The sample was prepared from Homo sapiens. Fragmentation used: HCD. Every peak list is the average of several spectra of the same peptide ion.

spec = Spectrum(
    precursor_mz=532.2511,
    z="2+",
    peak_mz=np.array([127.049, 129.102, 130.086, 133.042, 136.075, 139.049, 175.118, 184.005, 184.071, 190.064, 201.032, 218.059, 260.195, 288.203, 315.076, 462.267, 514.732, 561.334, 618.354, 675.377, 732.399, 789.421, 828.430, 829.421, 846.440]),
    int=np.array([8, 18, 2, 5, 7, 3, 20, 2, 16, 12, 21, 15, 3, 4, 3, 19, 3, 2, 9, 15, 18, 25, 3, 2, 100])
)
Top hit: GC[+57.0215]GGGGGVSSLR
Est. probability: 0.99
PTMs: carbamidomethylation on C2
Formula: C40H70N16O16S
Calculated monoisotopic mass: 1062.4876 Da
Explained intensity: 75%
Source protein: Keratin, type I cytoskeletal 10 (KRT10, P13645)
Position in protein: 24-35
Taxon: Homo sapiens
Order taken from the database: G1-C2
Annotation: {"immonium C(cam)": 133.042, "y1": 175.118, "a2": 190.064, "b2": 218.059, "y2": 288.203, "y4": 462.267, "y5": 561.334, "y6": 618.354, "y7": 675.377, "y8": 732.399, "y9": 789.421, "y10-H2O": 828.430, "y10-NH3": 829.421, "y10": 846.440}